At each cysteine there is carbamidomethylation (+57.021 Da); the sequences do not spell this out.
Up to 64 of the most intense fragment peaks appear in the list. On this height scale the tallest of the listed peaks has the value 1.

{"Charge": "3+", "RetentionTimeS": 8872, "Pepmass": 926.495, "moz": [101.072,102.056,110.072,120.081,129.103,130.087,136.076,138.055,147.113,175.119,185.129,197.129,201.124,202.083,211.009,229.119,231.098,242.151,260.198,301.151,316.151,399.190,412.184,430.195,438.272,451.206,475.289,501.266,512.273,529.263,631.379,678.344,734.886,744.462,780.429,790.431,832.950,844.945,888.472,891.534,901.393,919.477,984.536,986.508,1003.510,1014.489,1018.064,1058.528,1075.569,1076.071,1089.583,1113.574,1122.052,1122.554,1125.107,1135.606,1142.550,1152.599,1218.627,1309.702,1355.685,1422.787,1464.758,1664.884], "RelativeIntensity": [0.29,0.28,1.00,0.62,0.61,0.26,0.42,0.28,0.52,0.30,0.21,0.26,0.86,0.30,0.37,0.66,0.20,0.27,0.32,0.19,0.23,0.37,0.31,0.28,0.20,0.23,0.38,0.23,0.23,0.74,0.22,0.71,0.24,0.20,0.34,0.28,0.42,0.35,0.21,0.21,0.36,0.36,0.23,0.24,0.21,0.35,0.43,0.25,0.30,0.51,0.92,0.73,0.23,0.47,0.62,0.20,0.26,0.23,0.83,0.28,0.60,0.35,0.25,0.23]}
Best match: DLSNVVDKLEPVLHEGLETVDNTLK (0.99)
Modified residues: none
Calculated monoisotopic mass: 2776.4495 Da
Intensity explained: 69%
Bonds covered: 17 of 24
Neutral mass: 2776.463 Da
Ion assignments:
y(1)+ +K 147.113
y(2)+ +L 260.198
y(4)+ +NT 475.289
y(7)+ +TVD 790.431
y(8)+ +E 919.477
y(10)+ +GL 1089.583
y(11)+ +E 1218.627
y(12)+ +H 1355.685
y(12)++ 678.344
y(13)++ +L 734.886
y(15)+ +PV 1664.884
y(15)++ 832.950
y(18)++ +KLE 1018.064
y(19)++ +D 1075.569
y(20)++ +V 1125.107
b(2)+ +DL 229.119
b(3)+ +S 316.151
b(4)+ +N 430.195
b(5)+ +V 529.263
b(9)+ 984.536
b(10)+ +E 1113.574
b(12)+ +PV 1309.702
b(13)+ +L 1422.787
b(14)++ +H 780.429
b(15)++ +E 844.945
y(1)-H2O+ 129.103
y(1)-NH3+ 130.087
y(16)-H2O++ 888.472
b(4)-H2O+ 412.184
a(2)+ 201.124
a(5)+ 501.266
internal PV 197.129
internal SN 202.083
internal ET 231.098
internal SNV 301.151
immonium E 102.056
immonium H 110.072
y(19)++ isotope 1076.071

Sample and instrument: Taxonomy: Homo sapiens. Which fragmentation method? HCD.